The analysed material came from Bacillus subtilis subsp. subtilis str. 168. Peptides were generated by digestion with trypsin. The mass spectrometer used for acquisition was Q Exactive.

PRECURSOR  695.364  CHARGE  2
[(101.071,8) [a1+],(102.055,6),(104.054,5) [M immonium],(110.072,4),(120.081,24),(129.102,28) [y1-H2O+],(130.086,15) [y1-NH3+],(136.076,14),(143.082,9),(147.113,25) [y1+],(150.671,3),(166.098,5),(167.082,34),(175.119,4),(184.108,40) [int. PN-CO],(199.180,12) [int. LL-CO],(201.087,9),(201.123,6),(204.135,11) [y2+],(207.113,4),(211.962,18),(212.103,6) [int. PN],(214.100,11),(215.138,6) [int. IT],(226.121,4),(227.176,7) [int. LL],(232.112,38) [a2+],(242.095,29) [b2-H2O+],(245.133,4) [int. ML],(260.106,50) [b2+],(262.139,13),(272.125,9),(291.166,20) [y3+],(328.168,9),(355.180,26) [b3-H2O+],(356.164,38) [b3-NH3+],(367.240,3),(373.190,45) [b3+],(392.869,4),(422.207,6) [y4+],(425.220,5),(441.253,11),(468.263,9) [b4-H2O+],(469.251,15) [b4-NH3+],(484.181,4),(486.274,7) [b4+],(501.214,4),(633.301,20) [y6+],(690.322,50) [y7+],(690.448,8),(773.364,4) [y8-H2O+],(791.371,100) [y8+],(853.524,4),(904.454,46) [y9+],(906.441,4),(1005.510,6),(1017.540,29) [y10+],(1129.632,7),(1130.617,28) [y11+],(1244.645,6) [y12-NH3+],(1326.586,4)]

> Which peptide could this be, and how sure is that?
QMLLITGPNMSGK
P(correct): 99%
Alternative assignments: nothing close

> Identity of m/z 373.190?
The peak at m/z 373.190 comes from b3+, that is, the first 3 residues (QML), charge 1+.